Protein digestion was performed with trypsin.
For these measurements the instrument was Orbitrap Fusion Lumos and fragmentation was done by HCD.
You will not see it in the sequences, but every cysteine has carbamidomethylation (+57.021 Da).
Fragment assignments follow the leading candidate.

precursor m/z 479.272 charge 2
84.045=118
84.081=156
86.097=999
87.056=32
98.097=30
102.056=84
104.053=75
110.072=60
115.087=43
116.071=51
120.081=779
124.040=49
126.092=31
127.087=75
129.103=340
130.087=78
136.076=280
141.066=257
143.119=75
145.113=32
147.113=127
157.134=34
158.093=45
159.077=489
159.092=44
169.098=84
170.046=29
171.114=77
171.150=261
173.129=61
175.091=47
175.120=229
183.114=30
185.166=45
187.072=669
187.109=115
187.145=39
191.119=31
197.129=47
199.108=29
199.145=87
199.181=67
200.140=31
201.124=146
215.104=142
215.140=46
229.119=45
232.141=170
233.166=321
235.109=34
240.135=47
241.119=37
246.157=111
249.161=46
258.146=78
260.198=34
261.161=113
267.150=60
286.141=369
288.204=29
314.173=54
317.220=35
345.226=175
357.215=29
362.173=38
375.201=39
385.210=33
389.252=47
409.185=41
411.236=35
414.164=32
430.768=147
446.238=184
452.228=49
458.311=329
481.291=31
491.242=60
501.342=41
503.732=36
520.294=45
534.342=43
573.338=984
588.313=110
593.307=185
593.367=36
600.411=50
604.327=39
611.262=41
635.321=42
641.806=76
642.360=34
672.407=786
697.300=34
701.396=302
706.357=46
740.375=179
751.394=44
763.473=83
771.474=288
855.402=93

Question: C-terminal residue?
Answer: Arginine (R)

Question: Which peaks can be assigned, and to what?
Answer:
ion	m/z
y1 +R	175.120
y2 +G	232.141
y3 +L	345.226
y4 +I	458.311
y5 +D	573.338
y6 +V	672.407
y7 +V	771.474
b2 +GE	187.072
b3 +V	286.141
b4 +V	385.210
y1-NH3	158.093
a2	159.077
a3	258.146
a4	357.215
int LG-CO	143.119
int LG	171.114
int VV-CO	171.150
int VD-CO	187.109
int VV	199.145
int EV-CO	201.124
int VD	215.104
int EV	229.119
int VVD	314.173
imm(E-H2O)	84.045
imm(L/I)	86.097
imm(E)	102.056

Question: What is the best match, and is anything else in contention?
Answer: GEVVDILGR
Confidence in the match: 0.99
Alternative assignments: none
Likely also present: EHAAMAPMYLGIK, charge 3, m/z 477.91; its peaks: y1 147.113, y2 260.198, y3 317.220, b4 409.185, y5 593.367, b6 611.262